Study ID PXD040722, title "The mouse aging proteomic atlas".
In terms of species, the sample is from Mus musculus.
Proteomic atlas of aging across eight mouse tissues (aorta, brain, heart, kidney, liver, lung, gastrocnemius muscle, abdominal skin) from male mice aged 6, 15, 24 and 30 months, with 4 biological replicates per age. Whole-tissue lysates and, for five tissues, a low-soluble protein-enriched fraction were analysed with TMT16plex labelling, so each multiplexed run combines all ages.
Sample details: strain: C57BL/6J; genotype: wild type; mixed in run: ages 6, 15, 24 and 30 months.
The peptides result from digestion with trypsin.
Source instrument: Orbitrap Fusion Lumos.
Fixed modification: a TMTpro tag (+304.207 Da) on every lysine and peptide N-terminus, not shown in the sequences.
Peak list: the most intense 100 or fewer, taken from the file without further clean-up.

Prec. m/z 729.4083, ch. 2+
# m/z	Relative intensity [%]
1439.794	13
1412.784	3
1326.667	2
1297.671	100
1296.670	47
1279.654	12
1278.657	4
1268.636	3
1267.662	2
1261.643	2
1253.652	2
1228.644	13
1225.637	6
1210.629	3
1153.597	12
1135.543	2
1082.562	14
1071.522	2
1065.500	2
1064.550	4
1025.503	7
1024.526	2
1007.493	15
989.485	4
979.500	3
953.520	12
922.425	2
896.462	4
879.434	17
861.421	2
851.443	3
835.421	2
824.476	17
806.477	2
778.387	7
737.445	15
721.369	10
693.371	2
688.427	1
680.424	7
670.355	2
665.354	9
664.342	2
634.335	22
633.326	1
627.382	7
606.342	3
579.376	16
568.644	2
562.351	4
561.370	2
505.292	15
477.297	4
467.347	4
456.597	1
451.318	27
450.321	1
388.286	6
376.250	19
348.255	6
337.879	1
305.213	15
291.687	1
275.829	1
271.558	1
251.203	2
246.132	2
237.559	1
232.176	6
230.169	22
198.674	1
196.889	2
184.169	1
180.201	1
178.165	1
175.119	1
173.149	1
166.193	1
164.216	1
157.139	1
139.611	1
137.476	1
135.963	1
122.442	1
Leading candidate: AEESGTQK - almost certain
Mass error: +0.1 ppm
Share of listed intensity explained: 44%
Measured neutral mass: 1456.802 Da
Annotation: {"305.213": "intact tag", "348.255": "a(1)", "376.250": "b(1)", "451.318": "y(1)", "477.297": "a(2)", "505.292": "b(2)", "561.370": "y(2)-H2O", "562.351": "y(2)-NH3", "579.376": "y(2)", "606.342": "a(3)", "634.335": "b(3)", "680.424": "y(3)", "693.371": "a(4)", "721.369": "b(4)", "737.445": "y(4)", "778.387": "b(5)", "824.476": "y(5)", "851.443": "a(6)", "861.421": "b(6)-H2O", "879.434": "b(6)", "953.520": "y(6)", "979.500": "a(7)", "989.485": "b(7)-H2O", "1007.493": "b(7)", "1064.550": "y(7)-H2O", "1082.562": "y(7)"}